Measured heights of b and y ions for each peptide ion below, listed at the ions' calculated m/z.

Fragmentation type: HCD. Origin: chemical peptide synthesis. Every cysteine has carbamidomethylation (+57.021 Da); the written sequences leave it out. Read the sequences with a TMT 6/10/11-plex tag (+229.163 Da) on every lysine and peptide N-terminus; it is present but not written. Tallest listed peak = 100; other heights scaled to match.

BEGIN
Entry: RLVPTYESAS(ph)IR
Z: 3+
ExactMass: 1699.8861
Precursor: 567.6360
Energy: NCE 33
# m/z	Intensität	Zuordnung
175.119	87	y1
193.639	11	b1^2+
250.181	14	b2^2+
288.203	100	y2
299.716	36	b3^2+
348.242	17	b4^2+
386.271	5	b1
398.766	33	b5^2+
455.201	1	y3
480.297	34	b6^2+
499.355	2	b2
544.819	93	b7^2+
588.335	33	b8^2+
598.424	15	b3
623.853	13	b9^2+
796.524	7	b5
959.588	2	b6
END

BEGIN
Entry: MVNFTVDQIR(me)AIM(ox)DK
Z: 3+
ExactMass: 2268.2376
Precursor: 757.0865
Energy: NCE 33
# m/z	Intensität	Zuordnung
361.211	43	b1
376.276	84	y1
460.279	23	b2
491.303	14	y2
574.322	26	b3
617.363	77	y8^2+
638.338	12	y3
721.390	32	b4
724.400	23	b10^2+
751.422	100	y4
774.935	7	y11^2+
816.461	14	b12^2+
822.438	29	b5
905.490	12	y13^2+
921.507	9	b6
947.492	37	b14^2+
955.024	17	y14^2+
1036.533	48	b7
1164.592	9	b8
END

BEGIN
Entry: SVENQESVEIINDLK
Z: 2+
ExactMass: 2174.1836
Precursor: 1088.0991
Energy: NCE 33
# m/z	Intensität	Zuordnung
317.202	32	b1
376.276	64	y1
416.271	25	b2
489.360	100	y2
545.313	36	b3
604.387	14	y3
659.356	25	b4
718.430	36	y4
787.415	25	b5
831.514	29	y5
916.457	29	b6
944.598	18	y6
1003.489	21	b7
1073.640	25	y7
1102.558	14	b8
1231.600	36	b9
1259.741	14	y9
1344.684	18	b10
1388.783	7	y10
1457.769	11	b11
1686.838	7	b13
END

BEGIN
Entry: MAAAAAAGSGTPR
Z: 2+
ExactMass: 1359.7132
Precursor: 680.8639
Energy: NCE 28
# m/z	Intensität	Zuordnung
175.119	16	y1
272.172	27	y2
361.211	100	b1
373.219	5	y3
430.241	6	y4
432.248	70	b2
503.285	54	b3
517.273	6	y5
574.322	53	b4
645.359	56	b5
716.396	59	b6
787.406	53	y9
844.455	7	b8
858.443	33	y10
929.480	34	y11
931.487	8	b9
988.508	7	b10
1000.517	58	y12
1089.556	29	b11
1186.609	4	b12
END

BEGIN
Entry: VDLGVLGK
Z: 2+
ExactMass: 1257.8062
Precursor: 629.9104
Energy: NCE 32
# m/z	Intensität	Zuordnung
329.239	41	b1
376.276	16	y1
433.297	46	y2
444.266	100	b2
546.381	48	y3
557.350	30	b3
614.371	21	b4
645.450	13	y4
702.471	50	y5
713.440	45	b5
815.555	75	y6
826.524	30	b6
883.545	10	b7
930.582	56	y7
END

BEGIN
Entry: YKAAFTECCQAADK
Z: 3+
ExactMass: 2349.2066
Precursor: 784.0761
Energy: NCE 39
# m/z	Intensität	Zuordnung
375.749	13	b2^2+
376.276	100	y1
393.234	13	b1
411.268	19	b3^2+
446.786	49	b4^2+
491.303	35	y2
520.321	37	b5^2+
562.340	54	y3
570.845	30	b6^2+
633.377	48	y4
635.366	37	b7^2+
715.381	16	b8^2+
761.435	11	y5
795.396	8	b9^2+
821.529	13	b3
859.426	6	b10^2+
892.566	13	b4
894.944	2	b11^2+
921.466	11	y6
1039.634	8	b5
1081.497	6	y7
1140.682	3	b6
1269.724	5	b7
END

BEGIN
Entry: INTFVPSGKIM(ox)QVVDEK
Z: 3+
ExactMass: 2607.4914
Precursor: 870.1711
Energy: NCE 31
# m/z	Intensität	Zuordnung
343.254	59	b1
376.276	41	y1
457.297	24	b2
505.318	100	y2
558.345	24	b3
620.345	24	y3
701.927	35	b9^2+
705.413	47	b4
719.414	35	y4
758.469	35	b10^2+
804.482	88	b5
818.482	18	y5
831.986	12	b11^2+
896.016	12	b12^2+
903.016	65	y12^2+
945.550	12	b13^2+
946.541	12	y6
952.550	12	y13^2+
995.084	12	b14^2+
1052.597	24	b15^2+
1093.576	6	y7
1133.630	18	y16^2+
END

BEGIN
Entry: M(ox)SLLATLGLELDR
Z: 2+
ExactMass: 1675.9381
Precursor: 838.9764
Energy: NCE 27
# m/z	Intensität	Zuordnung
175.119	100	y1
290.146	5	y2
377.206	26	b1
403.230	23	y3
464.238	10	b2
577.322	21	b3
690.406	28	b4
702.378	19	y6
761.443	15	b5
815.462	18	y7
862.491	11	b6
916.510	18	y8
975.575	9	b7
987.547	31	y9
1032.596	7	b8
1100.631	19	y10
1145.680	6	b9
1213.715	13	y11
1274.723	12	b10
1300.747	23	y12
1502.834	16	b12
END

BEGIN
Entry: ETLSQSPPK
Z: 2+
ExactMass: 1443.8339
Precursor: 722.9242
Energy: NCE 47
# m/z	Intensität	Zuordnung
359.213	84	b1
376.276	100	y1
460.260	75	b2
473.328	74	y2
570.381	81	y3
573.345	41	b3
657.413	22	y4
660.377	47	b4
788.435	29	b5
872.504	4	y6
875.467	15	b6
END

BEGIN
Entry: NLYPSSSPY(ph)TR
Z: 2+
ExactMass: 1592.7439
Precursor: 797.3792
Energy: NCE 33
# m/z	Intensität	Zuordnung
175.119	22	y1
276.167	4	y2
344.213	49	b1
457.297	66	b2
487.703	1	y8^2+
616.249	19	y4
620.361	100	b3
703.281	10	y5
717.413	3	b4
790.313	7	y6
804.445	7	b5
877.345	10	y7
891.477	9	b6
974.398	85	y8
978.509	17	b7
1137.461	18	y9
1250.545	12	y10
1318.592	2	b9
1419.640	5	b10
END

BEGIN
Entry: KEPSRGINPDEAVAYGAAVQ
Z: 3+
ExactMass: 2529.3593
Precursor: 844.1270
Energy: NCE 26
# m/z	Intensität	Zuordnung
147.076	8	y1
246.145	13	y2
358.739	5	b2^2+
608.304	3	y6
670.906	10	b8^2+
716.471	3	b2
776.946	26	b10^2+
841.467	15	b11^2+
876.986	36	b12^2+
926.520	62	b13^2+
962.039	100	b14^2+
1043.570	33	b15^2+
1072.081	31	b16^2+
1107.600	46	b17^2+
1143.118	87	b18^2+
1192.652	13	b19^2+
END

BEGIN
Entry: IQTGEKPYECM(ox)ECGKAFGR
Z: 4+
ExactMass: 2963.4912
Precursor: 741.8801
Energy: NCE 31
# m/z	Intensität	Zuordnung
175.119	13	y1
232.140	6	y2
343.254	26	b1
379.209	4	y3
432.766	8	y6^2+
450.246	6	y4
512.782	42	y7^2+
558.345	100	b6^2+
572.361	6	b3
577.303	4	y8^2+
606.871	4	b7^2+
629.382	6	b4
688.403	17	b8^2+
736.365	38	y14^3+
752.924	42	b9^2+
758.425	19	b5
779.379	4	y15^3+
798.387	8	y16^3+
832.940	9	b10^2+
839.091	9	b15^3+
874.755	17	y18^3+
911.793	6	b17^3+
925.415	34	y13^2+
930.800	21	b18^3+
970.979	15	b12^2+
END

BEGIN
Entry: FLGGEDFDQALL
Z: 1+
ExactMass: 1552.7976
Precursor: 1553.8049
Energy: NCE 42
# m/z	Intensität	Zuordnung
377.239	100	b1
490.323	28	b2
547.344	23	b3
604.366	12	b4
733.408	11	b5
848.435	29	b6
995.504	2	b7
1110.531	15	b8
1238.589	3	b9
END